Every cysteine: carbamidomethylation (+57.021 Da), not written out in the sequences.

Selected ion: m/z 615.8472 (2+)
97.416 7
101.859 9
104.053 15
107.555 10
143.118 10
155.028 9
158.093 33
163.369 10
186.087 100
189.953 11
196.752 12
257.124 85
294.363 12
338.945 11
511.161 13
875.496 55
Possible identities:
* NAAVMEKINLK (prob. 90%)
Formula: C53H95N15O16S; Theoretical neutral mass: 1229.6802 Da; Error: -0.3 ppm; Matched intensity: 72%; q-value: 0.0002; Source protein: Putative Pyridoxamine 5'-phosphate oxidase (NVIE_028830, A0A060HNV4); Taxon: Nitrososphaera viennensis; Precursor neutral mass: 1229.680 Da; Order taken from the database: N1-A2, M5-K11
Annotation:
104.05  imm(M)
158.09  a2
186.09  b2
257.12  b3
875.50  y7

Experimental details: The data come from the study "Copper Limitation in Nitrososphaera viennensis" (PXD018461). Material from Nitrososphaera viennensis EN76 was analysed. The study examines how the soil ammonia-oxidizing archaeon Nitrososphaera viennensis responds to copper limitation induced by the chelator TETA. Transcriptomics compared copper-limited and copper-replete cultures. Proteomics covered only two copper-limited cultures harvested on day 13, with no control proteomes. The sample: strain: EN76; material: cells; treatment: copper limitation (TETA chelator); time: 13 days; extract: TRIzol protein extract. For digestion, trypsin was used. What were the spectra measured on? Q Exactive Plus. The peak lists were processed by MaxQuant, which moves fragments of known charge to their 1+ m/z.